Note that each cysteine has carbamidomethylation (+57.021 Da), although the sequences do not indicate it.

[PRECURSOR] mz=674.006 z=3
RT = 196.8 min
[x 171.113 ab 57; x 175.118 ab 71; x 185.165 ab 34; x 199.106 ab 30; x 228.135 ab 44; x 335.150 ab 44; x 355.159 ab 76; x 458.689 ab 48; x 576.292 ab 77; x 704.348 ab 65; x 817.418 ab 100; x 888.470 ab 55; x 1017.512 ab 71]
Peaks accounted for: 175.118 (y1 +R), 335.150 (y2 +C), 576.292 (y4 +QL), 704.348 (y5 +Q), 888.470 (y7 +AL), 1017.512 (y8 +E), 171.113 (b2 +VA), 199.106 (internal TP), 355.159 (internal PEQ)
Candidates, best first:
1. VAFTPEQMVEALQQLCR 90%
Modified residues: only the fixed ones | Elemental formula: C87H142N24O27S2 | Monoisotopic mass: 2018.9918 Da | Matched intensity: 71% | Bonds covered: 7 of 16 | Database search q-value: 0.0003 | Source protein: Glutamyl-tRNA reductase (hemA, P42807) | Location: 21-37 | Taxon: Pseudomonas aeruginosa

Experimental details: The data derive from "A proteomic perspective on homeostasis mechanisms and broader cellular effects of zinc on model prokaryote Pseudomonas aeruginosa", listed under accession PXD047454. Sample: Pseudomonas aeruginosa PAO1. Recorded for this sample: material: cells; medium: M9 minimal medium; time: 16 h (mid-log phase). Cleavage enzyme: trypsin. Acquisition was done on Q Exactive.